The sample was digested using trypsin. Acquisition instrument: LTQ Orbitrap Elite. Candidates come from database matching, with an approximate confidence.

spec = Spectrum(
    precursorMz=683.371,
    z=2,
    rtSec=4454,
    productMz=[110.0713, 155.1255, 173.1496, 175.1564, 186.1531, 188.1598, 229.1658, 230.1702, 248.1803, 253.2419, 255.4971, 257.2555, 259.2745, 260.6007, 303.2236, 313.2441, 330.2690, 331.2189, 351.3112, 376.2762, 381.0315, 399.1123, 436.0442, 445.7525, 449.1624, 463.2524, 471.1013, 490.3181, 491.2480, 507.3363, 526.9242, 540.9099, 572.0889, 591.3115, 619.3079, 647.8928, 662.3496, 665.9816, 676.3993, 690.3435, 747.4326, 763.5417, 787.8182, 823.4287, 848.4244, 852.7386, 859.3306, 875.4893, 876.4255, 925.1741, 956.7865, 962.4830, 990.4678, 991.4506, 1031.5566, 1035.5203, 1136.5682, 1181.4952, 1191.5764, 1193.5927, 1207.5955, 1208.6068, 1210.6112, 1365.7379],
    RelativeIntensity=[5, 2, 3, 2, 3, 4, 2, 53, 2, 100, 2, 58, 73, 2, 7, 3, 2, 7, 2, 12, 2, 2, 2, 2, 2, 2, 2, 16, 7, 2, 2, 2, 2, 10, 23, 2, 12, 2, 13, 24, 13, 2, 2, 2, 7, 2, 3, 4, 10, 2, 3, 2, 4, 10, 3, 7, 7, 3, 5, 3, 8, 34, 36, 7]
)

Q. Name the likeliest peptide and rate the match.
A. [+229.1629]-TC[+57.0215]QAWNK[+229.1629]
Estimated confidence: 0.99

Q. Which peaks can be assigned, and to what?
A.
ion	m/z
tag ion	230.1702
a1+	303.2236
b1+	331.2189
y1+	376.2762
a2+	463.2524
y2+	490.3181
b2+	491.2480
a3+	591.3115
b3+	619.3079
a4+	662.3496
y3+	676.3993
b4+	690.3435
y4+	747.4326
a5+	848.4244
y5+	875.4893
b5+	876.4255
b6+	990.4678
y6+	1035.5203
precursor+	1365.7379